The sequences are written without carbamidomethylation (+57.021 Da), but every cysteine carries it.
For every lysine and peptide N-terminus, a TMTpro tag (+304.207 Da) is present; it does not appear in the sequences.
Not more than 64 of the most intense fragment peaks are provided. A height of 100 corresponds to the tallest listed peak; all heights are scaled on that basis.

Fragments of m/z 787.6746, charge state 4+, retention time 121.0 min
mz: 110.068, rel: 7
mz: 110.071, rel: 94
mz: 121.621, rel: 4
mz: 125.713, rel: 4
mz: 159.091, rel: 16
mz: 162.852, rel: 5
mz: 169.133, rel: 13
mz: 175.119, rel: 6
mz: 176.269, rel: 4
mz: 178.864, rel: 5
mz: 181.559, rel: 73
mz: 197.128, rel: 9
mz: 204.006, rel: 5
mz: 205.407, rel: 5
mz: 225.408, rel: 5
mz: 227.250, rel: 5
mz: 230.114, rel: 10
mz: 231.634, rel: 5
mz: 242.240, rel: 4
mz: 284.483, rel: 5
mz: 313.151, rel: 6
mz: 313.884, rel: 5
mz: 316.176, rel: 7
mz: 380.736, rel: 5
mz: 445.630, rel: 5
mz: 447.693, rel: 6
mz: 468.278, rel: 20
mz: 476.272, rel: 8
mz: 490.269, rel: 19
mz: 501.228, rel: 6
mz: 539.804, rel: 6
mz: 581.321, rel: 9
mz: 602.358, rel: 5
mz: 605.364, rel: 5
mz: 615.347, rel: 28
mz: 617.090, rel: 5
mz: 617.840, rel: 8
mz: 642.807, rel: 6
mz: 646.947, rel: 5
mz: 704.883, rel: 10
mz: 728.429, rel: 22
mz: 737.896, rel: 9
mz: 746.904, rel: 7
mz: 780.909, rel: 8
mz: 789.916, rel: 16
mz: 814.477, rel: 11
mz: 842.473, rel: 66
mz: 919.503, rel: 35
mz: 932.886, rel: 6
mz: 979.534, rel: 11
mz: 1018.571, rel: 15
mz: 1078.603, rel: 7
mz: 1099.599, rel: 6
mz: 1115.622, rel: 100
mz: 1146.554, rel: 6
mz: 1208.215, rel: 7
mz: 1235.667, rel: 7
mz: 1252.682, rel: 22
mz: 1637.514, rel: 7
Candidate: YFINHVTQTTSWIHPVMSVLNLSR - 99%
Mods: only the fixed ones
Chemical formula: C138[13C]7H224N36[15N]2O38S
Calculated mass: 3146.6660 Da
Intensity explained: 69%
Backbone bonds with an ion: 13 of 23
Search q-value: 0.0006
Protein match: Syntaxin-binding protein 4 (STXBP4, Q6ZWJ1)
Taxon: Homo sapiens
Neutral mass: 3146.669 Da
Assigned peaks: y10 = 1115.622; imm H = 110.071; b4 = 842.473; y8 = 919.503; b2 = 615.347; y11 = 1252.682; b3 = 728.429; b1 = 468.278; b5²⁺ = 490.269; imm W = 159.091; b11-H2O²⁺ = 789.916; y9 = 1018.571; internal PV-CO = 169.133; a4 = 814.477; b5 = 979.534; b9²⁺ = 704.883; internal TQ = 230.114; internal PV = 197.128; b7-H2O²⁺ = 581.321; y11-H2O²⁺ = 617.840; b6 = 1078.603; y11-NH3 = 1235.667; b6²⁺ = 539.804; y1 = 175.119; y5 = 602.358

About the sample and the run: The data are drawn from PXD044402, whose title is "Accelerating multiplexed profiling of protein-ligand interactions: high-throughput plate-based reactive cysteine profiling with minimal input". Organism(s): Homo sapiens. Sample conditions: strain: HEK293T; material: cell lysate; extract: DBIA-labelled cysteine peptides, streptavidin enrichment. Proteolysis was carried out with trypsin. Acquired on Orbitrap Eclipse with HCD.